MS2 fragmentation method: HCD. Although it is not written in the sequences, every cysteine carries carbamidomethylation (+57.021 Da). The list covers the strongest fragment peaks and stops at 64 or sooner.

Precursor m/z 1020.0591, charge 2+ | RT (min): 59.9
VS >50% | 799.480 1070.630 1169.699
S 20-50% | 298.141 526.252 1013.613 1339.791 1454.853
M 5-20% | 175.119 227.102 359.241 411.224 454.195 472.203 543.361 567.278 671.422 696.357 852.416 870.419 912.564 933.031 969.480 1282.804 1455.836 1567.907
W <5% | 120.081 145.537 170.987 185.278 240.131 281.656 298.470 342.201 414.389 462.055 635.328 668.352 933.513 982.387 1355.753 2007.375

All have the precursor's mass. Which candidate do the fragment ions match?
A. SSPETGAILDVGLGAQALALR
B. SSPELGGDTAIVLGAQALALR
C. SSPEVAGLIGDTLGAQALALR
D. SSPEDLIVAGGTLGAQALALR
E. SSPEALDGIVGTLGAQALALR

Answer: E (SSPEALDGIVGTLGAQALALR). The counts of b and y ions that match are 7 for A, 7 for B, 8 for C, 10 for D and 17 for E.

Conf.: 0.99
Matched peaks:
| m/z | ion |
|---|---|
| 175.119 | y1 |
| 227.102 | internal PE |
| 298.141 | internal PEA |
| 359.241 | y3 |
| 411.224 | internal PEAL |
| 454.195 | b5-H2O |
| 472.203 | b5 |
| 526.252 | internal PEALD |
| 543.361 | y5 |
| 567.278 | b6-H2O |
| 671.422 | y6 |
| 799.480 | y8 |
| 852.416 | b9-H2O |
| 870.419 | b9 |
| 912.564 | y9 |
| 933.031 | y19^2 |
| 969.480 | b10 |
| 1013.613 | y10 |
| 1070.630 | y11 |
| 1169.699 | y12 |
| 1282.804 | y13 |
| 1339.791 | y14 |
| 1454.853 | y15 |
| 1567.907 | y16 |